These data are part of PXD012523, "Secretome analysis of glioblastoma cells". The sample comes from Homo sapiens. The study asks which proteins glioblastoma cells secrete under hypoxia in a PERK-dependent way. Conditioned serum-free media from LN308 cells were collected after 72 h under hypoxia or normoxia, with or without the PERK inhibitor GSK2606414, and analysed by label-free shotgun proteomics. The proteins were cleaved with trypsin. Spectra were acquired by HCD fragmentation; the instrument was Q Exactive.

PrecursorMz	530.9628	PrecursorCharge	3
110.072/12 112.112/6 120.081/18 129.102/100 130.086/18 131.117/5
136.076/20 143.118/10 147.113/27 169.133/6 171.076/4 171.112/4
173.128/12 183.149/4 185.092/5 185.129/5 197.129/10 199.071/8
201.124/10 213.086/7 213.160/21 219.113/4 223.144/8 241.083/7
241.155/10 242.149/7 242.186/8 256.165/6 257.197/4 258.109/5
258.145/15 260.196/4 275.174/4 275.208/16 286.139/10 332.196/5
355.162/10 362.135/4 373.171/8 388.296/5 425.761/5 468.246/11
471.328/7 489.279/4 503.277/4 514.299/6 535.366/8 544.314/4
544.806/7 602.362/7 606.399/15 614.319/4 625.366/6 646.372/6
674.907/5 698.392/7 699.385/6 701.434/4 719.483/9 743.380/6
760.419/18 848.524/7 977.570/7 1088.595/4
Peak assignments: 147.113 (y1 +K) | 275.208 (y2 +K) | 388.296 (y3 +L) | 535.366 (y4 +F) | 606.399 (y5 +A) | 719.483 (y6 +I) | 848.524 (y7 +E) | 977.570 (y8 +E) | 286.139 (b2 +[Carbamidomethyl]-VE) | 373.171 (b3 +S) | 614.319 (b5 +LQ) | 130.086 (y1-NH3) | 257.197 (y2-H2O) | 1088.595 (y9-NH3) | 544.314 (y9-H2O^2) | 544.806 (y9-NH3^2) | 355.162 (b3-H2O) | 468.246 (b4-H2O) | 129.102 (a1) | 258.145 (a2) | 173.128 (int. SL-CO) | 185.129 (int. IA) | 201.124 (int. SL) | 219.113 (int. AF) | 242.149 (int. LQ) | 242.186 (int. LK) | 258.109 (int. QE) | 332.196 (int. IAF) | 120.081 (immonium F)
Suggested sequence: [Carbamidomethyl]-VESLQEEIAFLKK (confidence 0.70); or anything else (confidence 0.30)